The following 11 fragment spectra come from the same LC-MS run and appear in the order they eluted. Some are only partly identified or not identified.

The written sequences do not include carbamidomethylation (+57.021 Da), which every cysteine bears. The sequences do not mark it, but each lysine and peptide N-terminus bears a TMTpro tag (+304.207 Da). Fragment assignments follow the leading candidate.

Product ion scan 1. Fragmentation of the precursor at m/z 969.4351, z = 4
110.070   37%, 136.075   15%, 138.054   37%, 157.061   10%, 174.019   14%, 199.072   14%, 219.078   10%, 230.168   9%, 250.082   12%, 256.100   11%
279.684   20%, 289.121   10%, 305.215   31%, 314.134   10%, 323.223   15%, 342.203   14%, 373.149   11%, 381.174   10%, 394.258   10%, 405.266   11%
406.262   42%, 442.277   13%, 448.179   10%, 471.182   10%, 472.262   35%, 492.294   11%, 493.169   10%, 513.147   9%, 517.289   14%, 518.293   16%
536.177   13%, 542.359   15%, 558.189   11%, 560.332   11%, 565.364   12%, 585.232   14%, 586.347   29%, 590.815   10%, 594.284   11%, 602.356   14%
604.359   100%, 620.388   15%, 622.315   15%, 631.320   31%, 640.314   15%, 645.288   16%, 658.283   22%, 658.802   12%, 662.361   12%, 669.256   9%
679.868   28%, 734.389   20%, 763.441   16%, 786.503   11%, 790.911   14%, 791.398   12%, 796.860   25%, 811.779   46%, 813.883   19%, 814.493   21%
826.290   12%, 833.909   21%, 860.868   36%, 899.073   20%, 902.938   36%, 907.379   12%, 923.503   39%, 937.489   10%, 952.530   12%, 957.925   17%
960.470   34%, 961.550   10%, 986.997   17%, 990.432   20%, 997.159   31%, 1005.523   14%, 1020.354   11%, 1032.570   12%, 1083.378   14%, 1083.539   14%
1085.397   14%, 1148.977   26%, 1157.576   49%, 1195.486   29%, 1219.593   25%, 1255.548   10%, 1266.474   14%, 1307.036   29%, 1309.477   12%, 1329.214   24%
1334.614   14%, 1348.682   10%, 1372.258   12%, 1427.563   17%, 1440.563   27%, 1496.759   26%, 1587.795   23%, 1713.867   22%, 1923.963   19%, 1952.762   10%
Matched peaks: 565.364 [y2] | 1219.593 [y8] | 1334.614 [y9] | 796.860 [y11++] | 1307.036 [y21++] | 406.262 [b1] | 604.359 [b3] | 814.493 [b5] | 961.550 [b6] | 1032.570 [b7] | 1348.682 [b10] | 763.441 [y4-H2O] | 658.802 [y9-H2O++] | 586.347 [b3-H2O] | 786.503 [a5] | 658.283 [internal PLM[+15.9949]AND] | 110.070 [H immonium] | 305.215 [tag ion]
Call: TPTPLM[+15.9949]ANDSTETSEAGEEEEDHEGDSENK as its M+1 isotope, high, 90%
Calculated monoisotopic mass: 3872.7151 Da
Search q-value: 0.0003
Precursor neutral mass: 3873.711 Da (M+1 peak)

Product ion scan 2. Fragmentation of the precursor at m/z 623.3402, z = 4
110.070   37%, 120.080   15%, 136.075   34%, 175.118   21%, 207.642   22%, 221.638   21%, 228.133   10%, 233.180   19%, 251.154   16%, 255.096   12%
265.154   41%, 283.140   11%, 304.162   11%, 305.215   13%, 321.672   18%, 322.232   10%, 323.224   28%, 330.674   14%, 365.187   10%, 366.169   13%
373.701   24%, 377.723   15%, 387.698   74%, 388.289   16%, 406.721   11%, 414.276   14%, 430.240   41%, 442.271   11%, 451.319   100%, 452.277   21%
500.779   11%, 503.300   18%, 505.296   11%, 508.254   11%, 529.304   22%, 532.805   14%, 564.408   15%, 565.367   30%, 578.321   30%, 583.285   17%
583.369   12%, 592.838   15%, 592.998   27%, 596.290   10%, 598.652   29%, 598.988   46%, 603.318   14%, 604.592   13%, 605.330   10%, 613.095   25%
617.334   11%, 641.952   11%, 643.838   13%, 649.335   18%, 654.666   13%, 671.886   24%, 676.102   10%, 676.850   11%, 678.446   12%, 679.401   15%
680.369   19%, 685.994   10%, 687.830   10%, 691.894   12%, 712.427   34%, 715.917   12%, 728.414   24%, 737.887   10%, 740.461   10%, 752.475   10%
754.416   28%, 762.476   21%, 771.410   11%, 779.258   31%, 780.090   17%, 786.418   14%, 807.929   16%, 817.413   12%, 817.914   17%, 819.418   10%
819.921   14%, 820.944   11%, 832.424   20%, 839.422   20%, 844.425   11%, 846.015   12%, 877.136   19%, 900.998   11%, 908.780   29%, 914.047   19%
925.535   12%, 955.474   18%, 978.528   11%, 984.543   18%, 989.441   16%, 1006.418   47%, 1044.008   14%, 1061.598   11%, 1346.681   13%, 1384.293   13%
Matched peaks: 451.319 [y1] | 565.367 [y2] | 712.427 [y3] | 978.528 [y5] | 442.271 [b1] | 221.638 [b1++] | 529.304 [b2] | 265.154 [b2++] | 330.674 [b3++] | 387.698 [b4++] | 500.779 [b6++] | 321.672 [b3-H2O++] | 414.276 [a1] | 110.070 [H immonium] | 120.080 [F immonium] | 305.215 [tag ion]
Call: HSMNILN[+0.9840]RIQEHFNK, low, 50% or HSMNILNRIQEHFNK as its M+1 isotope, very low, 25% or HSMNILNRIQ[+0.9840]EHFNK, very low, 15%
Either deamidation, or the instrument picked a heavier isotope.
Precursor neutral mass: 2489.332 Da

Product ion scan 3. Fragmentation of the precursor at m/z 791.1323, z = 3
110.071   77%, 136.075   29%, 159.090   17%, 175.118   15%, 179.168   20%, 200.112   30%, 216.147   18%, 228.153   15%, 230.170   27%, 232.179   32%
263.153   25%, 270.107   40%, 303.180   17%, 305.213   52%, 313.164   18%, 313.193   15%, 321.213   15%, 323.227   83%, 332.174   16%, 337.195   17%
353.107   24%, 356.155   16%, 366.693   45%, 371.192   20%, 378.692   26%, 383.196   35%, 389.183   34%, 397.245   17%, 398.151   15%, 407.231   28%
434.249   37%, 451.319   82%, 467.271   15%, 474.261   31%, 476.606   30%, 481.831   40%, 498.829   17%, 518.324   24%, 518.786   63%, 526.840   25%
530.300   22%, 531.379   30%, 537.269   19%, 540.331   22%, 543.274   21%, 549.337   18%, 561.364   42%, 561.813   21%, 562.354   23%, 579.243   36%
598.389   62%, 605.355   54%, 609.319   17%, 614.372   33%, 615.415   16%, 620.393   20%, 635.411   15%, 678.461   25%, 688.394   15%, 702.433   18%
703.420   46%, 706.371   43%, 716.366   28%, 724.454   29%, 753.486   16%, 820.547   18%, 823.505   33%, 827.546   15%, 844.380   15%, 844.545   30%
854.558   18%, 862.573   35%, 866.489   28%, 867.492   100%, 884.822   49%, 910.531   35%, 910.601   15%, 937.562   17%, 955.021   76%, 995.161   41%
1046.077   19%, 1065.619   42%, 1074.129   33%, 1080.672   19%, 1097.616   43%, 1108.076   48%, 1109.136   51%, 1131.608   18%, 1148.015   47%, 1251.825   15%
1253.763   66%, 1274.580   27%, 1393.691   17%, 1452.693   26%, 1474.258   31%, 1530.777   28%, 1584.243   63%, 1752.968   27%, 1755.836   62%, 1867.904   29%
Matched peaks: 451.319 [y1] | 598.389 [y2] | 867.492 [y5] | 434.249 [y5++] | 540.331 [y7++] | 1080.672 [b4] | 703.420 [b7++] | 305.213 [tag ion]
Call: M[+15.9949]KPVPDLVPGN[+0.9840]FK, low, 50%
Precursor neutral mass: 2370.375 Da

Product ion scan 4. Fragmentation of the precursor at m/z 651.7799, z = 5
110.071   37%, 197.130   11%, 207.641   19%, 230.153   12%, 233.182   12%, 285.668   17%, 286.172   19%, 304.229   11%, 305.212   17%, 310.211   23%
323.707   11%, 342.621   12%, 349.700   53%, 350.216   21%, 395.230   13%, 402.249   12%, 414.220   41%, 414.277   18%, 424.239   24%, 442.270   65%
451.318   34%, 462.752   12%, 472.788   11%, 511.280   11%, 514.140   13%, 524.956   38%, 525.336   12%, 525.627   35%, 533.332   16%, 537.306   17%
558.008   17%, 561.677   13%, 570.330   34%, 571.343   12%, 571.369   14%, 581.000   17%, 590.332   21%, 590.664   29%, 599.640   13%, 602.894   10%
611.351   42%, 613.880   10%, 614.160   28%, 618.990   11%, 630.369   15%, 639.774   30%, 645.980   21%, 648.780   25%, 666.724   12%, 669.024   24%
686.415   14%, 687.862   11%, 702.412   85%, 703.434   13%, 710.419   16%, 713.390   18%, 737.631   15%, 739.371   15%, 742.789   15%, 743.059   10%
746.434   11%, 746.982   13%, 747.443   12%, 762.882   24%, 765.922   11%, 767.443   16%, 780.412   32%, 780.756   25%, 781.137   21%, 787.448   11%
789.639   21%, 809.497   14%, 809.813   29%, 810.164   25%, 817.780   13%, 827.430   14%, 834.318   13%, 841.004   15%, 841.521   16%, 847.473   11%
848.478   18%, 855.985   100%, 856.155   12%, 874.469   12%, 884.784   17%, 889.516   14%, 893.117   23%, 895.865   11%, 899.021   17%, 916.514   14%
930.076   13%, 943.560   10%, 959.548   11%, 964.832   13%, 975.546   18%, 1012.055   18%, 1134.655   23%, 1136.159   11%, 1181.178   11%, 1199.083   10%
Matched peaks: 451.318 [y1] | 611.351 [y2] | 710.419 [y3] | 847.473 [y4] | 424.239 [y4++] | 686.415 [y9++] | 841.004 [y12++] | 809.497 [y16+++] | 442.270 [b1] | 570.330 [b2] | 285.668 [b2++] | 349.700 [b3++] | 827.430 [b4] | 414.220 [b4++] | 462.752 [b5++] | 524.956 [b8+++] | 590.332 [b10+++] | 848.478 [b17+++] | 889.516 [y13-H2O++] | 414.277 [a1] | 310.211 [internal PVI] | 350.216 [internal LHV] | 746.434 [internal PTKD] | 110.071 [H immonium] | 305.212 [tag ion] | 286.172 [b2++ isotope] | 590.664 [b10+++ isotope] | 747.443 [internal PTKD isotope]
Call: HQQEPTKDPVILNALLHVCK as its M+2 isotope, very high, 99%
Calculated monoisotopic mass: 3251.8634 Da
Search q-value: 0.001
Precursor neutral mass: 3253.863 Da (M+2 peak)

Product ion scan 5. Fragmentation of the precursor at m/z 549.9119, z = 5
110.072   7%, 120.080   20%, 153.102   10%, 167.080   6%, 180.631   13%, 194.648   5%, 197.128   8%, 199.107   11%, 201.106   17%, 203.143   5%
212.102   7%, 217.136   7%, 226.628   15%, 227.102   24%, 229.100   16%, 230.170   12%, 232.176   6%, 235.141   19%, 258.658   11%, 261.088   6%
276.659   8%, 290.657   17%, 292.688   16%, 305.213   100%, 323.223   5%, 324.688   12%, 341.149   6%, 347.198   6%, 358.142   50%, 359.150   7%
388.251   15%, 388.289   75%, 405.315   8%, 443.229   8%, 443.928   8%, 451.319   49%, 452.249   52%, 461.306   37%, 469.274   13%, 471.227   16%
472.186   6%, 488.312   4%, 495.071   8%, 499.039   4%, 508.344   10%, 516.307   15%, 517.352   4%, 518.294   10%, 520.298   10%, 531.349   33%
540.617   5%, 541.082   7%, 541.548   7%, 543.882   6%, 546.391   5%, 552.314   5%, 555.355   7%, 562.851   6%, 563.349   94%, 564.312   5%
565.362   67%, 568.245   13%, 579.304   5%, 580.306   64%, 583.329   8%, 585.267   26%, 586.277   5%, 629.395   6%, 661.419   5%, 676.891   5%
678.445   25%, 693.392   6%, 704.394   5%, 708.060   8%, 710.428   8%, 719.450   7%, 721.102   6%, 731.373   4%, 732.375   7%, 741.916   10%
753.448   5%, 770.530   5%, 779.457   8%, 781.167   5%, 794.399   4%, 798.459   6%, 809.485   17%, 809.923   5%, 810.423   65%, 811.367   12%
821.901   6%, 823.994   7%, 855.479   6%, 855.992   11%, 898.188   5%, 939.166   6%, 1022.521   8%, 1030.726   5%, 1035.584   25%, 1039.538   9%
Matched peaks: 451.319 [y1] | 565.362 [y2] | 678.445 [y3] | 809.485 [y4] | 1035.584 [y6] | 518.294 [y6++] | 810.423 [y11++] | 452.249 [b1] | 580.306 [b2] | 693.392 [b3] | 563.349 [b4++] | 741.916 [b7++] | 798.459 [b8++] | 855.479 [b9++] | 661.419 [y3-NH3] | 516.307 [b2-CH4SO] | 629.395 [b3-CH4SO] | 552.314 [a2] | 358.142 [internal PME] | 471.227 [internal PMEI] | 472.186 [internal NPEM] | 585.267 [internal PMEIN] | 305.213 [tag ion]
Call: M[+15.9949]QLKPMEINPEMLNK as its M+1 isotope, very high, 99%
Calculated monoisotopic mass: 2743.5256 Da
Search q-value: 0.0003
Precursor neutral mass: 2744.523 Da (M+1 peak)

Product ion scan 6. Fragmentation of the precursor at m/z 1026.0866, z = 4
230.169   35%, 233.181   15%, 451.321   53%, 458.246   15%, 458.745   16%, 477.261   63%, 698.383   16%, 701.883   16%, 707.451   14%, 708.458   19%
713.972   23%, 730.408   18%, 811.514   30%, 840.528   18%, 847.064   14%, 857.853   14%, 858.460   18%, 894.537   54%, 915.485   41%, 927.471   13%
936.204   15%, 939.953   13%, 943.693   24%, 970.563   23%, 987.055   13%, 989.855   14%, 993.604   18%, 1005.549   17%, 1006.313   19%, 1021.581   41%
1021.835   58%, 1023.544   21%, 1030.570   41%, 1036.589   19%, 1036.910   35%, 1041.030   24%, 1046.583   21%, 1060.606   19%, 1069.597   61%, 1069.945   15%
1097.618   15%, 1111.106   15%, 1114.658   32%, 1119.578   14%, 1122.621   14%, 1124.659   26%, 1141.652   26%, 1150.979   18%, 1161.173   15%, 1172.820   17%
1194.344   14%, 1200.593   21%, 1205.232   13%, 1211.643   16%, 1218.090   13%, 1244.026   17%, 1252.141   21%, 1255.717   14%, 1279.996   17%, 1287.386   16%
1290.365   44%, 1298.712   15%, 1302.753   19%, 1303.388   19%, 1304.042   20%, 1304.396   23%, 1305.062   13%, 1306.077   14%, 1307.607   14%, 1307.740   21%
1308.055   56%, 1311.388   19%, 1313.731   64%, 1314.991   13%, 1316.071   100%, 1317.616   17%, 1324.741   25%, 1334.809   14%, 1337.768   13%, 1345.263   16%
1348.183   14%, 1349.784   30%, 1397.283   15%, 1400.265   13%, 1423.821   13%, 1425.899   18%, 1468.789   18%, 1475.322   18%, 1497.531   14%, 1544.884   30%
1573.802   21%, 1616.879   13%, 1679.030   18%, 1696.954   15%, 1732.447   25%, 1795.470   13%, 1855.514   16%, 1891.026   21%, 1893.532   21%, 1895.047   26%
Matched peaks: 451.321 [y1] | 708.458 [y4] | 894.537 [y5] | 993.604 [y6] | 1425.899 [y7] | 811.514 [y9++] | 1679.030 [y10] | 1349.784 [y16++] | 477.261 [b2] | 730.408 [b5] | 858.460 [b6] | 915.485 [b7] | 1141.652 [b9] | 1046.583 [b14++] | 1111.106 [b15++] | 1211.643 [b17++] | 1036.589 [b21+++] | 1069.597 [b22+++] | 1696.954 [b23++] | 1021.581 [p-NH3++++] | 1021.835 [p-NH3++++ isotope]
Call: GDGPVQGIINFEQKESNGPVKVWGSIK as its M+1 isotope, very high, 99%
Calculated monoisotopic mass: 4099.3212 Da
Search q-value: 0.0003
Precursor neutral mass: 4100.317 Da (M+1 peak)

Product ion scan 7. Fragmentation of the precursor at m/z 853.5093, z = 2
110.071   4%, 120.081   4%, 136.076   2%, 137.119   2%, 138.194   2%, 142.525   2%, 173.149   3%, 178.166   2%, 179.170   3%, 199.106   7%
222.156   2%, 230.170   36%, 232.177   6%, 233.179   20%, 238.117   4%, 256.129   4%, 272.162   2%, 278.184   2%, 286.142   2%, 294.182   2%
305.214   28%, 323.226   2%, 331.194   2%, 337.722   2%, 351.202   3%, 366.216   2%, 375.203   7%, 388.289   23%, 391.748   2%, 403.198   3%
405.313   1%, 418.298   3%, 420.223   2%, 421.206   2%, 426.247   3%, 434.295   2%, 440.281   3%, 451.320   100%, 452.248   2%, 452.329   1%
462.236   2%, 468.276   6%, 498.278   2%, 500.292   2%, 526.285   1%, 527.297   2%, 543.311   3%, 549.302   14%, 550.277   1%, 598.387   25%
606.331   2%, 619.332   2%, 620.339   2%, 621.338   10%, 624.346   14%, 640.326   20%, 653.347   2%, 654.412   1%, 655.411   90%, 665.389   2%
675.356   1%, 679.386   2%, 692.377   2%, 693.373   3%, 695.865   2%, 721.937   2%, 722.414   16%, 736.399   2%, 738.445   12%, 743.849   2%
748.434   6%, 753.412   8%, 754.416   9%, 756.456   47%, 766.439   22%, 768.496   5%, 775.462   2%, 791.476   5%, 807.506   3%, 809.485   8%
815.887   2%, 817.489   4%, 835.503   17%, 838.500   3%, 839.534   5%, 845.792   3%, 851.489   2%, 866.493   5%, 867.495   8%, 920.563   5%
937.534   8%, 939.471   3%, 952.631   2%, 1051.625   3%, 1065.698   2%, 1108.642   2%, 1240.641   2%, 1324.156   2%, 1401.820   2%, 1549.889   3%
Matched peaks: 451.320 [y1] | 598.387 [y2] | 655.411 [y3] | 768.496 [y4] | 839.534 [y5] | 1065.698 [y7] | 468.276 [b1] | 640.326 [b3] | 753.412 [b4] | 866.493 [b5] | 937.534 [b6] | 434.295 [y1-NH3] | 440.281 [a1] | 838.500 [a5] | 286.142 [internal GDL] | 120.081 [F immonium] | 136.076 [Y immonium] | 305.214 [tag ion] | 754.416 [b4 isotope] | 867.495 [b5 isotope]
Call: YGDLIALGFK as its M+1 isotope, very high, 99%
Calculated monoisotopic mass: 1704.0107 Da
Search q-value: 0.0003
Precursor neutral mass: 1705.004 Da (M+1 peak)

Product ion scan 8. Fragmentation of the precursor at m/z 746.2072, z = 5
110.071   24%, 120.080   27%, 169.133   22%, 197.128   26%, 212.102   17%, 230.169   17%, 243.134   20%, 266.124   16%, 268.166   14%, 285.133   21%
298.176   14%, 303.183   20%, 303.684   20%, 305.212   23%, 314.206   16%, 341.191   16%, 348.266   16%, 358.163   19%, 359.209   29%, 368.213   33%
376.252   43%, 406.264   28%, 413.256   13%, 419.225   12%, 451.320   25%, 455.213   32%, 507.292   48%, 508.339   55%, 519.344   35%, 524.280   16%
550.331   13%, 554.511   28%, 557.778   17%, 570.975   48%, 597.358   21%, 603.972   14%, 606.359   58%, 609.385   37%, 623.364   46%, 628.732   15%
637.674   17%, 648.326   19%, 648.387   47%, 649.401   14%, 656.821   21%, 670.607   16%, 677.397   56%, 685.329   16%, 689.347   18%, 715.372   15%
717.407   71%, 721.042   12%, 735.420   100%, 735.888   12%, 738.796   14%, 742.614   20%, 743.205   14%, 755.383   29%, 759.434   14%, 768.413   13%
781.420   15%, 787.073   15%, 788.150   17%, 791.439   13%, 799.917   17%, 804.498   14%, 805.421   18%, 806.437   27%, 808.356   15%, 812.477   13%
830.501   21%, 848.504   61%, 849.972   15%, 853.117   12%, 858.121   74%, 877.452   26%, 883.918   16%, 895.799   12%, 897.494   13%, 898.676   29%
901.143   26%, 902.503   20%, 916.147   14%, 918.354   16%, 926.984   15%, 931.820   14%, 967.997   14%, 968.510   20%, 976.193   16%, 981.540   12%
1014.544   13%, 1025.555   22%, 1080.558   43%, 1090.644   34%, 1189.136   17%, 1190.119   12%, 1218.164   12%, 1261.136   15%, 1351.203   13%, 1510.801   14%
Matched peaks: 451.320 [y1] | 508.339 [y2] | 623.364 [y3] | 406.264 [b1] | 519.344 [b2] | 648.387 [b3] | 735.420 [b4] | 848.504 [b5] | 1090.644 [b7] | 303.183 [y3-H2O++] | 1261.136 [y20-H2O++] | 717.407 [b4-H2O] | 830.501 [b5-H2O] | 268.166 [internal PVA] | 314.206 [internal SIL] | 524.280 [internal PVAQQ] | 110.071 [H immonium] | 305.212 [tag ion] | 303.684 [y3-H2O++ isotope]
Call: TIESILEPVAQQISHLVIM[+15.9949]HEEGEVDGK as its M+1 isotope, moderate, 75% or TIESILEP[+15.9949]VAQQISHLVIMHEEGEVDGK as its M+1 isotope, very low, 5%
These differ only in where the modification sits.
Precursor neutral mass: 3726.000 Da (M+1 peak)

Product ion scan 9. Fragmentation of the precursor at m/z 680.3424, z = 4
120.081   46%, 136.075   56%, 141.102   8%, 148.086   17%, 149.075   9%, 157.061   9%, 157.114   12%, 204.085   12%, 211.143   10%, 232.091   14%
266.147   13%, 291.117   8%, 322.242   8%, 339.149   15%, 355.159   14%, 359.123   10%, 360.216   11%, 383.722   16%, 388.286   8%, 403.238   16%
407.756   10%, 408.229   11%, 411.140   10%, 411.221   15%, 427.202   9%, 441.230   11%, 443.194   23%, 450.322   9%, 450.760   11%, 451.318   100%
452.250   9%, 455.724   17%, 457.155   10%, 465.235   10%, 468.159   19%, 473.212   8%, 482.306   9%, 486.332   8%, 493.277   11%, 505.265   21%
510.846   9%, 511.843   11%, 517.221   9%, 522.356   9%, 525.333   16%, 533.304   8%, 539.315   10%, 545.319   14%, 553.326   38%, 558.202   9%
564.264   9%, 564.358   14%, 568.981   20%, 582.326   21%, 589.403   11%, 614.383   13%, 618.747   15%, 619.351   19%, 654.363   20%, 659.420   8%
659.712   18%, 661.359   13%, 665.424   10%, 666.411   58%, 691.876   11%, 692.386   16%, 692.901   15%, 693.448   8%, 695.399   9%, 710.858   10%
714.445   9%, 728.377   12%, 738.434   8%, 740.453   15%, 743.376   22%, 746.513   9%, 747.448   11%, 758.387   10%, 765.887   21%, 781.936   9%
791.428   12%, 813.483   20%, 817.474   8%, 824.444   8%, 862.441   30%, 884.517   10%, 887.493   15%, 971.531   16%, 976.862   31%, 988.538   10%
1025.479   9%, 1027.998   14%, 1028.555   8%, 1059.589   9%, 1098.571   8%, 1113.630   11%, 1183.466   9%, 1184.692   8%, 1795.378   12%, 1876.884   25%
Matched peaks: 451.318 [y1] | 614.383 [y2] | 553.326 [b2] | 666.411 [b3] | 813.483 [b4] | 887.493 [y5-H2O] | 525.333 [a2] | 232.091 [internal SSG] | 408.229 [internal FIF] | 120.081 [F immonium] | 136.075 [Y immonium]
Call: TFIFSDLDYMGMSSGFYK as its M+1 isotope, high, 85%
Calculated monoisotopic mass: 2716.3414 Da
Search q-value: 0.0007
Precursor neutral mass: 2717.340 Da (M+1 peak)

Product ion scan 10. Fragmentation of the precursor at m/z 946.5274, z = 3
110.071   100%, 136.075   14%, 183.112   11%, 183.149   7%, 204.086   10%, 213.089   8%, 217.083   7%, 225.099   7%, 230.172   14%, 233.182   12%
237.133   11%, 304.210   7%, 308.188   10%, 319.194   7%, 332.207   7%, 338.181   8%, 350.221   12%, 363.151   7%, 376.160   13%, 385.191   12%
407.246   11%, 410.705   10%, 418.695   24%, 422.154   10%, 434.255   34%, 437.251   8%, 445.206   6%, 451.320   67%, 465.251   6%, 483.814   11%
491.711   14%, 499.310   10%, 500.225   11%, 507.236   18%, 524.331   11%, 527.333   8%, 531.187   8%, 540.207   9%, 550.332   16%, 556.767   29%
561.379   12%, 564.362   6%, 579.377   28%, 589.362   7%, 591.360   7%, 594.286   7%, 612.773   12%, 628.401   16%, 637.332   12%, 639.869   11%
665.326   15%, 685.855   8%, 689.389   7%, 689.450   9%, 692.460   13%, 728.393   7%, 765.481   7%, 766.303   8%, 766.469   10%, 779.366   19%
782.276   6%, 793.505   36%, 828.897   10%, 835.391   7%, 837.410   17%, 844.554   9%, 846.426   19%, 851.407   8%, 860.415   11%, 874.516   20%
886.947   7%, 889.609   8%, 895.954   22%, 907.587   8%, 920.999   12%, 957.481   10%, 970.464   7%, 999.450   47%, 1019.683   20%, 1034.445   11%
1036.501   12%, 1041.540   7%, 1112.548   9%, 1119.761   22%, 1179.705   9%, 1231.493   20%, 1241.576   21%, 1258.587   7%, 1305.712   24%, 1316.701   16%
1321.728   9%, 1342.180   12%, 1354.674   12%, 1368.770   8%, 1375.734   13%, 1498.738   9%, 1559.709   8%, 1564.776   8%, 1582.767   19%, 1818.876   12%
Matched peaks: 451.320 [y1] | 579.377 [y2] | 692.460 [y3] | 793.505 [y4] | 1019.683 [y6] | 628.401 [y8++] | 434.255 [b1] | 594.286 [b2] | 665.326 [b3] | 779.366 [b4] | 999.450 [b6] | 1112.548 [b7] | 1241.576 [b8] | 1354.674 [b9] | 1582.767 [b11] | 860.415 [b12++] | 1818.876 [b13] | 1564.776 [b11-H2O] | 851.407 [b12-H2O++] | 957.481 [b14-H2O++] | 637.332 [a3] | 110.071 [H immonium] | 136.075 [Y immonium]
Call: ECANGYLELLDHVLLTLQK, very high, 99%
Calculated monoisotopic mass: 2836.5654 Da
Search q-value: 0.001
Precursor neutral mass: 2836.560 Da

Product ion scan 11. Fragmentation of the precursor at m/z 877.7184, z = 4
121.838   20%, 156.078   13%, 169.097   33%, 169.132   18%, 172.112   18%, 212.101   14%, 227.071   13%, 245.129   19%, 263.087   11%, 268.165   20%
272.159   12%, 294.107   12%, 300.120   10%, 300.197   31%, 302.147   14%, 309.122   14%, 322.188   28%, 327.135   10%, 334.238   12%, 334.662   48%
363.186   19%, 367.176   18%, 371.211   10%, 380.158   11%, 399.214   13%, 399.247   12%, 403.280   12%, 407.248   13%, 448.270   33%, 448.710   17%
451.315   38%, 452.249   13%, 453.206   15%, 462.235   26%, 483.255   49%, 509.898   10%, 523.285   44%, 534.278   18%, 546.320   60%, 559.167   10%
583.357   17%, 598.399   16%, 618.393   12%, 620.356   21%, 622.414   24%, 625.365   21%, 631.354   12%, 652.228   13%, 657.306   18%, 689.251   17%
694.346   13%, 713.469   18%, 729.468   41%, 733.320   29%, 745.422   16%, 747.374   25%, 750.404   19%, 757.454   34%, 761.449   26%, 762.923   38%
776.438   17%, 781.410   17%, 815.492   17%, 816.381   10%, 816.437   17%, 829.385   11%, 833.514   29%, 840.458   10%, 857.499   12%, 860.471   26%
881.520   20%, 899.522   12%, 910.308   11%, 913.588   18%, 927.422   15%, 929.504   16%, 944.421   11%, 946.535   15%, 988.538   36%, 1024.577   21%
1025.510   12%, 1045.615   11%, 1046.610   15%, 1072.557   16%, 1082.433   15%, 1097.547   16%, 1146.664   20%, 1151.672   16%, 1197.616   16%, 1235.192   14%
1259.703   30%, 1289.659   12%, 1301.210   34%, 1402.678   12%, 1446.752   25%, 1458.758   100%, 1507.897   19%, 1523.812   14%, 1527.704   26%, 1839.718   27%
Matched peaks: 451.315 [y1] | 598.399 [y2] | 761.449 [y3] | 946.535 [y5] | 1045.615 [y6] | 1146.664 [y7] | 1523.812 [y10] | 546.320 [b3] | 857.499 [b6] | 988.538 [b7] | 929.504 [y5-NH3] | 625.365 [b4-H2O] | 334.238 [a1] | 1046.610 [y6 isotope]
Call: GPSPLTMGAQDTLPVAAAFTETVNAYFK as its M+2 isotope, high, 90%
Calculated monoisotopic mass: 3504.8460 Da
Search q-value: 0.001
Precursor neutral mass: 3506.844 Da (M+2 peak)

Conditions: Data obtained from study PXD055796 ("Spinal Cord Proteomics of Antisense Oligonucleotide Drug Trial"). The sample material stems from Homo sapiens. Urea lysis, LysC/trypsin digestion, HLB desalting, TMT labelling with a pooled internal standard per batch, high-pH reversed-phase offline fractionation, nano C18 180-min gradient, data-dependent HCD MS/MS on Orbitrap Astral. Sample details: run type: fraction series; material: spinal cord tissue; extract: high-pH reversed-phase peptide fraction; fraction: 24. Proteins were proteolysed with trypsin. Instrument and fragmentation method: Orbitrap Astral, HCD.